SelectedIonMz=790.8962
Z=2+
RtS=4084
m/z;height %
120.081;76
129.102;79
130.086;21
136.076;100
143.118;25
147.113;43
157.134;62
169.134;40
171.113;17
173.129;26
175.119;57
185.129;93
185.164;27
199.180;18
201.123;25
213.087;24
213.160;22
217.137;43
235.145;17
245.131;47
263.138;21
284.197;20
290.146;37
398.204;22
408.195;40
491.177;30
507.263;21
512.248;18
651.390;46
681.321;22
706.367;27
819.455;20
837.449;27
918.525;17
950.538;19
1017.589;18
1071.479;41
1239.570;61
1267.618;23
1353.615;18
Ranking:
* IAESN[+0.9840]DLGEPFFLK | very likely
Mods: deamidation on N5 | Calculated mass: 1579.7770 Da | Share of listed intensity explained: 35% | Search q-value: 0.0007 | Precursor neutral mass: 1579.778 Da
Peak annotations: 120.08 [imm F], 129.10 [y1-H2O], 130.09 [y1-NH3], 147.11 [y1], 157.13 [a2], 185.13 [b2], 651.39 [y5], 837.45 [y7], 950.54 [y8], 1267.62 [y11]

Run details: Sample conditions: organism: Metallosphaera javensis; material: whole cells; treatment: none (host monoculture). Protein cleavage by trypsin. Run on Orbitrap Exploris 480, fragmented with HCD.